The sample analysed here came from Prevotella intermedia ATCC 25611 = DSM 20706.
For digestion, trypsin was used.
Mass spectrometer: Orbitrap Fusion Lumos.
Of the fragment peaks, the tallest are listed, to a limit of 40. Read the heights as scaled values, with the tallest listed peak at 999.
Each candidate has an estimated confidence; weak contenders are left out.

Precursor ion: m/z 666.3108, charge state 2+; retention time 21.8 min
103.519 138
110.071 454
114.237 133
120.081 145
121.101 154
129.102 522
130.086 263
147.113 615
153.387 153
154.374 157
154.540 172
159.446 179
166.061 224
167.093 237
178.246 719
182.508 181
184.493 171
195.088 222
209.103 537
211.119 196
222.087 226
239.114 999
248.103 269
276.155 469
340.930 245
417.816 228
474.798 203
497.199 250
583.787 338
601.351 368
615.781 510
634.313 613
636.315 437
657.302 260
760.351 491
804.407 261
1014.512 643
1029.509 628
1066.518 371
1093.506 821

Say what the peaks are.
y1 +K 147.113, y2 +E 276.155, y9 1093.506, y10(2+) +H 615.781, b2 +TH 239.114, b4 +EE 497.199, y1-H2O 129.102, y1-NH3 130.086, y9-CH4SO 1029.509, y10-CH4SO(2+) 583.787, a2 211.119, p-CH4SO(2+) 634.313, p-H2O(2+) 657.302, imm H 110.071

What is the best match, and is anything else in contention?
THEELM(ox)EAVEK
ID confidence: very strong

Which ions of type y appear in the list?
y1, y2, y9 and y10.

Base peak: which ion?
Ion b2 is the peak at m/z 239.114: the first 2 residues (TH), charge 1+.